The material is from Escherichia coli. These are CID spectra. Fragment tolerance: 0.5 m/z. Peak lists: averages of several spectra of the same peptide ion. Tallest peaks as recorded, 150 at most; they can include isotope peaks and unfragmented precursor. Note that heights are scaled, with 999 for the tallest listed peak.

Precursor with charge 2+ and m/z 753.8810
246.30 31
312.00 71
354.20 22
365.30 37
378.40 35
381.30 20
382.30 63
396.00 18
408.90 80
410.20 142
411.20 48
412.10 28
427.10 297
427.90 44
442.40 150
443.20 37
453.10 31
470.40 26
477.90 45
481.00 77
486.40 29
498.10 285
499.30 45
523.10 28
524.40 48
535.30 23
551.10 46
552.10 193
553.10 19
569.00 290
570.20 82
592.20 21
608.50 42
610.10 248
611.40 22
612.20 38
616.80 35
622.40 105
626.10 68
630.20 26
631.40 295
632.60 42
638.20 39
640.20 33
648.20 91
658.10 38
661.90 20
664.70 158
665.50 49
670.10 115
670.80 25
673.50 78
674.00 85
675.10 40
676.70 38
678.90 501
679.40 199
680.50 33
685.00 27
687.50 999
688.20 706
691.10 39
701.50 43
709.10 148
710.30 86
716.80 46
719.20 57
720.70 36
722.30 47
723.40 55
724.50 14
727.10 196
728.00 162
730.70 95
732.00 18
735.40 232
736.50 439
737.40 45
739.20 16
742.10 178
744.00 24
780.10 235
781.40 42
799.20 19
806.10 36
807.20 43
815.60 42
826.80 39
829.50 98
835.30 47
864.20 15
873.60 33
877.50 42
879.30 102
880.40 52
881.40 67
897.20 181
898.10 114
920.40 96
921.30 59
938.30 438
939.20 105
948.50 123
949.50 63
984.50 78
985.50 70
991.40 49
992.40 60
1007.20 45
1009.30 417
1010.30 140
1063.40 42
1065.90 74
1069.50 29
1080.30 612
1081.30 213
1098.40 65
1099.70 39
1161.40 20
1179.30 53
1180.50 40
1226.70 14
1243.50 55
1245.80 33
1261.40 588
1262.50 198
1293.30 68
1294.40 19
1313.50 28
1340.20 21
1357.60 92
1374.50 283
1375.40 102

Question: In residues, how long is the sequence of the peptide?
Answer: Number of residues: 16.

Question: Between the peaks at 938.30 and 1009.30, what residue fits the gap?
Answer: The residue matching the gap of 71.00 is alanine (A), residue mass 71.04.

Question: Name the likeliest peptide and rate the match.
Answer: GGVNVAAGTGISNYIN, probability 99%

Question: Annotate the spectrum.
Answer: 523.10 -> y4 | 610.10 -> y5 | 780.10 -> y7 | 938.30 -> y9 | 1009.30 -> y10 | 1080.30 -> y11 | 427.10 -> b5 | 498.10 -> b6 | 569.00 -> b7 | 626.10 -> b8 | 727.10 -> b9 | 897.20 -> b11 | 1098.40 -> b13 | 1261.40 -> b14 | 1374.50 -> b15 | 864.20 -> y8-NH3 | 1063.40 -> y11-NH3 | 1161.40 -> y12-H2O | 481.00 -> b6-NH3 | 551.10 -> b7-H2O | 552.10 -> b7-NH3 | 709.10 -> b9-H2O | 879.30 -> b11-H2O | 1243.50 -> b14-H2O | 408.90 -> y3 or b5-H2O | 499.30 -> b6 iso1 | 553.10 -> b7-NH3 iso1 | 898.10 -> b11 iso1 | 939.20 -> y9 iso1 | 1010.30 -> y10 iso1 | 1262.50 -> b14 iso1 | 1375.40 -> b15 iso1

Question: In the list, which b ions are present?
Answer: b5, b6, b7, b8, b9, b11, b13, b14 and b15.

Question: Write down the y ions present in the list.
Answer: y4, y5, y7, y9, y10 and y11.

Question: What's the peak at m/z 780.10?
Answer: The ion at m/z 780.10 is y7, corresponding to the last 7 residues (GISNYIN), charge 1+.